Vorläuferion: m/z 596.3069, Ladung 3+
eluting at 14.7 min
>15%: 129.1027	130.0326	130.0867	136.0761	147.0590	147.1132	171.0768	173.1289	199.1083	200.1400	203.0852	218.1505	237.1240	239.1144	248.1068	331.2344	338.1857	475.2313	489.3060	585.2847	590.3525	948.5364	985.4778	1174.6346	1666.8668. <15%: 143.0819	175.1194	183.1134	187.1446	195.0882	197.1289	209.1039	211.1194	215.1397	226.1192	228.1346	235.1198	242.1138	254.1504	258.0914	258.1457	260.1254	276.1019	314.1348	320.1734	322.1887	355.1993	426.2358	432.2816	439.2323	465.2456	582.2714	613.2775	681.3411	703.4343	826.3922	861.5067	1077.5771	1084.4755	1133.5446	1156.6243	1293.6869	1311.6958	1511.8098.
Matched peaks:
mz,ion
129.10,y_1-18
130.09,y_1-17
147.06,a_1
147.11,y_1
187.14,int(TL-28)
197.13,int(TL-18)
200.14,y_2-18
211.12,int(TH-28)
215.14,int(TL)
218.15,y_2
235.12,int(HP)
239.11,int(TH)
242.11,int(TGT-18)
248.11,a_2
258.09,b_2-18
260.13,int(TGT)
276.10,b_2
314.13,int(PES)
320.17,int(VTH-18)
331.23,y_3
338.19,int(VTH)
432.28,y_4
439.23,int(TVTH)
489.31,y_5
585.28,a_5
590.35,y_6
613.28,b_5
703.43,y_7
861.51,y_9
948.54,y_10
1077.58,y_11
1084.48,b_10
1156.62,y_12-18
1174.63,y_12
1293.69,y_13-18
1311.70,y_13
1511.81,y_15
Likeliest peptide: C(pam)TVTHPESGTLTGTIAK
ID confidence: 0.75
Competing matches: none
Observed mass: 1785.899 Da

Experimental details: Proteolytic enzyme: trypsin. Acquisition was done on Q Exactive.